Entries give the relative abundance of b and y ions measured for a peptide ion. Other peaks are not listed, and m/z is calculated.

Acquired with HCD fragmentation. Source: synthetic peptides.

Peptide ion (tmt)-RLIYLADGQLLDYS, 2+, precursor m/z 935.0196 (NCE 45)
<pre>
• 269.113, 0.110 y2
• 386.271, 0.340 b1
• 499.355, 0.100 b2
• 537.829, 1.000 b7^2
• 566.340, 0.250 b8^2
• 612.439, 0.130 b3
• 630.369, 0.180 b9^2
• 775.503, 0.220 b4
• 888.587, 0.110 b5
• 959.624, 0.070 b6
• 1074.651, 0.390 b7
• 1131.672, 0.160 b8
• 1259.731, 0.070 b9
</pre>

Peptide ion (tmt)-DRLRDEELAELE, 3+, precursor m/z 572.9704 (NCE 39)
<pre>
• 148.060, 0.760 y1
• 251.153, 0.030 b2^2
• 261.145, 0.270 y2
• 345.197, 0.330 b1
• 385.745, 0.190 b4^2
• 443.259, 0.500 b5^2
• 507.780, 0.120 b6^2
• 572.301, 1.000 b7^2
• 628.843, 0.570 b8^2
• 664.362, 0.580 b9^2
• 728.883, 0.620 b10^2
• 785.425, 0.030 b11^2
</pre>

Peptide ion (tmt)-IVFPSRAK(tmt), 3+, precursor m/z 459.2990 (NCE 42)
<pre>
• 302.211, 0.030 y3^2
• 343.254, 0.840 b1
• 376.276, 0.570 y1
• 394.253, 0.060 y5^2
• 442.323, 1.000 b2
• 447.313, 0.520 y2
• 465.292, 0.080 b6^2
• 467.787, 0.090 y6^2
• 517.321, 0.220 y7^2
• 589.391, 0.550 b3
• 690.446, 0.040 y4
• 773.476, 0.050 b5
• 787.499, 0.120 y5
• 934.567, 0.070 y6
• 1033.636, 0.060 y7
</pre>

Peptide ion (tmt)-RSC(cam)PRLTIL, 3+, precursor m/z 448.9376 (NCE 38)
<pre>
• 132.102, 1.000 y1
• 193.639, 0.200 b1^2
• 237.155, 0.050 b2^2
• 245.186, 0.150 y2
• 317.171, 0.275 b3^2
• 386.271, 0.025 b1
• 443.748, 0.350 b5^2
• 473.303, 0.175 b2
• 500.290, 0.125 b6^2
• 550.813, 0.525 b7^2
• 607.355, 0.150 b8^2
• 633.334, 0.050 b3
• 712.472, 0.150 y6
• 872.502, 0.050 y7
• 959.534, 0.125 y8
</pre>

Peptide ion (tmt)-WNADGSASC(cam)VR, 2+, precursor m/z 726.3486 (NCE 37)
<pre>
• 175.119, 0.510 y1
• 274.187, 0.070 y2
• 416.250, 0.220 b1
• 434.218, 0.030 y3
• 521.250, 0.030 y4
• 530.292, 0.180 b2
• 592.287, 0.030 y5
• 601.330, 0.100 b3
• 679.319, 0.040 y6
• 716.357, 0.390 b4
• 736.341, 1.000 y7
• 773.378, 0.110 b5
• 851.368, 0.120 y8
• 860.410, 0.160 b6
• 922.405, 0.130 y9
• 931.447, 0.160 b7
• 1018.479, 0.130 b8
• 1036.448, 0.300 y10
• 1178.510, 0.070 b9
</pre>

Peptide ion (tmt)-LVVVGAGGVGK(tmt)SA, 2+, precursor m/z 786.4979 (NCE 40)
<pre>
• 343.254, 1.000 b1
• 442.323, 0.980 b2
• 534.345, 0.090 y3
• 541.391, 0.660 b3
• 591.366, 0.280 y4
• 640.460, 0.210 b4
• 690.435, 0.050 y5
• 697.481, 0.170 b5
• 741.974, 0.010 b12^2
• 747.456, 0.080 y6
• 768.518, 0.080 b6
• 804.478, 0.210 y7
• 825.540, 0.050 b7
• 875.515, 0.090 y8
• 882.561, 0.080 b8
• 932.536, 0.290 y9
• 981.629, 0.040 b9
• 1031.605, 0.170 y10
• 1038.651, 0.020 b10
• 1130.673, 0.090 y11
• 1229.741, 0.060 y12
</pre>

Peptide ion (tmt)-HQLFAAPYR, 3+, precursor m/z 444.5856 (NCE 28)
<pre>
• 175.119, 0.100 y1
• 184.118, 0.030 b1^2
• 218.121, 0.130 y3^2
• 248.147, 1.000 b2^2
• 253.640, 0.040 y4^2
• 304.690, 0.640 b3^2
• 338.182, 0.030 y2
• 362.692, 0.020 y6^2
• 367.229, 0.430 b1
• 378.224, 0.290 b4^2
• 413.742, 0.160 b5^2
• 435.235, 0.430 y3
• 449.261, 0.030 b6^2
• 495.288, 0.550 b2
• 506.272, 0.350 y4
• 577.309, 0.670 y5
• 579.319, 0.020 b8^2
• 608.372, 0.250 b3
• 724.378, 0.430 y6
• 755.440, 0.030 b4
• 826.477, 0.020 b5
• 837.462, 0.050 y7
</pre>

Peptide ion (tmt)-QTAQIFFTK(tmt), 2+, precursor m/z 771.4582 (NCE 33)
<pre>
• 358.229, 0.034 b1
• 376.276, 0.022 y1
• 459.276, 0.017 b2
• 477.323, 0.019 y2
• 530.314, 0.018 b3
• 624.392, 0.023 y3
• 658.372, 0.037 b4
• 771.456, 1.000 b5
• 884.544, 0.017 y5
• 918.525, 0.016 b6
• 1012.603, 0.012 y6
• 1065.593, 0.010 b7
• 1083.640, 0.011 y7
• 1166.641, 0.005 b8
• 1184.688, 0.019 y8
</pre>

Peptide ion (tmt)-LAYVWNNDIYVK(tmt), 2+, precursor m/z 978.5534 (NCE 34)
<pre>
• 343.254, 0.570 b1
• 376.276, 0.910 y1
• 414.291, 0.740 b2
• 475.344, 0.400 y2
• 577.355, 1.000 b3
• 638.407, 0.560 y3
• 676.423, 0.970 b4
• 751.492, 0.460 y4
• 862.502, 0.230 b5
• 866.518, 0.110 y5
• 976.545, 0.160 b6
• 980.561, 0.190 y6
• 1090.588, 0.060 b7
• 1094.604, 0.300 y7
• 1205.615, 0.380 b8
• 1280.684, 0.530 y8
• 1318.699, 0.150 b9
• 1379.752, 0.190 y9
• 1481.763, 0.110 b10
• 1542.815, 0.110 y10
• 1580.831, 0.060 b11
• 1613.853, 0.080 y11
</pre>